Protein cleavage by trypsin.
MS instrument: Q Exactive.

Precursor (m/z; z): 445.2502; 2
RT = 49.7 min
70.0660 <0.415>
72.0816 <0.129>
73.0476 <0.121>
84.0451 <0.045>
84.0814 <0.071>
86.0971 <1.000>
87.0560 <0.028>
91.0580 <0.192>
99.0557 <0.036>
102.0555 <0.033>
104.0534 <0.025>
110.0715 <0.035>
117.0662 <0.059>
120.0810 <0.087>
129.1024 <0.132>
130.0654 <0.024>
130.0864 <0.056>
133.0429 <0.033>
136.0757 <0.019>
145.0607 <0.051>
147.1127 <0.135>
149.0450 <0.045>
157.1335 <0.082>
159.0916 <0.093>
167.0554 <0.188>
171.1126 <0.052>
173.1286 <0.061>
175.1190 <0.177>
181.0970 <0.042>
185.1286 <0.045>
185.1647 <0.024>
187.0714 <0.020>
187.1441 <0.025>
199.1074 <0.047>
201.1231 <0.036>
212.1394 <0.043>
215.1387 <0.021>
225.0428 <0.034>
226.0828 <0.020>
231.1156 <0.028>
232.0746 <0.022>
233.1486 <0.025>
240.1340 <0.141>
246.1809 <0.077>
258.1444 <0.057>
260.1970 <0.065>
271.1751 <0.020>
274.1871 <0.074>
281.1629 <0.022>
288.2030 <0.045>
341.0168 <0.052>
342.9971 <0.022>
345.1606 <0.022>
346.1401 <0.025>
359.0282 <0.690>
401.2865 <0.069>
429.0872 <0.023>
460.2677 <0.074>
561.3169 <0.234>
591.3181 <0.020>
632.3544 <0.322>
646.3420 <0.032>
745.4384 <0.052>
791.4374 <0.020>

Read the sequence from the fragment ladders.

The precursor, m/z 445.2502 with charge state 2+, has neutral mass 888.486 Da.

y series, read from the C-terminus, beginning at water plus a proton (19.018):
y1 175.1190: +156.1012 = R
y2 288.2030: +113.0840 = L/I
y3 401.2865: +113.0835 = L/I
y4 561.3169: +160.0304 = C(+57.02)
y5 632.3544: +71.0375 = A
y6 745.4384: +113.0840 = L/I
From the last y ion to the intact peptide (MH+): 144.05 = perhaps G + S (order unknown)

b ions in order from the N-terminus, measured from a proton (1.007):
b2 145.0607: +144.0534 = perhaps G + S (order unknown)
b3 258.1444: +113.0837 = L/I

These singly charged ions give only part of the sequence: {144.0534}LAC(cam)LLR. Leu and Ile weigh the same, so both are written L.

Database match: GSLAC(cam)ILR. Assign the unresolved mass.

GS weighs 144.053, for the gap of 144.0534.
Peptide mass: 888.485 Da (calculated).

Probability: 99%
Assignments:
* 86.10 = L/I immonium
* 632.35 = y5
* 561.32 = y4
* 175.12 = y1
* 240.13 = b3-H2O
* 401.29 = y3
* 117.07 = a2
* 258.14 = b3
* 745.44 = y6
* 145.06 = b2
* 288.20 = y2
* 133.04 = C(cam) immonium
* 281.16 = y4 2+
* 345.16 = int(LAC(cam))
* 271.18 = y2-NH3